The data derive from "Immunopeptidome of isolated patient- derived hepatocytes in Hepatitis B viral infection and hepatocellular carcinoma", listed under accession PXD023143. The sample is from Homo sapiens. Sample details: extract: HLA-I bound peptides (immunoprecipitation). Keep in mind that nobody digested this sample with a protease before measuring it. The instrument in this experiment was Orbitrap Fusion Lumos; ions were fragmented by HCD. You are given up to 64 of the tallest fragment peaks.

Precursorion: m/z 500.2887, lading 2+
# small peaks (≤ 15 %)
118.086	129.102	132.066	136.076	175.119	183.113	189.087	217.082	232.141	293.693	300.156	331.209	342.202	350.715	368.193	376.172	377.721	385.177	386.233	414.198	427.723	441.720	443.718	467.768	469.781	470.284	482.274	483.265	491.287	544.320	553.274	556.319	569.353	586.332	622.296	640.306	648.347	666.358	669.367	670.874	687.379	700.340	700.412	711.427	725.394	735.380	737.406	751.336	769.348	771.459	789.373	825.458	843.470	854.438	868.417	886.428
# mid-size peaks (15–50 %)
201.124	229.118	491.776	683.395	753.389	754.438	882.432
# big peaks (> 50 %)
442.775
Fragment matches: 175.12: y1, 201.12: a2, 229.12: b2, 232.14: y2, 293.69: y5^2, 300.16: b3, 331.21: y3, 342.20: y6-17^2, 350.72: y6^2, 377.72: y7-17^2, 386.23: y7^2, 414.20: b4, 442.78: y8^2, 470.28: y4-17, 491.29: p-18^2, 491.78: p-17^2, 569.35: y5-17, 669.37: b6, 683.40: y6-17, 754.44: y7-17, 771.46: y7, 825.46: b8
Sequence: DLANVRVGR
Posterior probability: 99%
Other possibilities: none found
Mods: none
Chemical formula: C41H74N16O13
Share of listed intensity explained: 58%
Bonds covered: 7 of 8
Protein: Dynactin subunit 5 (DCTN5, Q9BTE1)
Residues the ladder does not order: V5-R6
Likely interfering peptide: LPRDPSSEV, 2+, precursor 500.26. Ions: 118.09: y1, 482.27: b4, 666.36: b6, 753.39: b7, 789.37: y7, 882.43: b8, 886.43: y8